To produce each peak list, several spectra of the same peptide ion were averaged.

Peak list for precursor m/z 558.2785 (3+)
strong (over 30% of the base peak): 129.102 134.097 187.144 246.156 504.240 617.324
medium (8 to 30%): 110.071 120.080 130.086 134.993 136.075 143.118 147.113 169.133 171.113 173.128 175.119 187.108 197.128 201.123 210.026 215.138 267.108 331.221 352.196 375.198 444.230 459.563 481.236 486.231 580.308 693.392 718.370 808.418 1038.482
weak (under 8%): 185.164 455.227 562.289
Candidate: TIHEVLDM[Oxidation]TIEEAR
Confidence: 99%
PTMs: oxidation on M8
Molecular formula: C70H117N19O26S
Monoisotopic mass: 1671.8138 Da
Cleavages seen: 12 of 13
Species: Escherichia coli
Stretches of unproven order: T1-I2
Explained peaks: 110.071 imm H, 175.119 y1, 187.144 a2, 197.128 b2-H2O, 215.138 b2, 246.156 y2, 267.108 HE internal, 352.196 b3, 375.198 y3, 481.236 b4, 486.231 y4-H2O, 504.240 y4, 580.308 b5, 617.324 y5, 693.392 b6, 718.370 y6, 808.418 b7, 1038.482 b9-H2O

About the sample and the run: The sample was prepared from Escherichia coli. The data were collected using HCD fragmentation.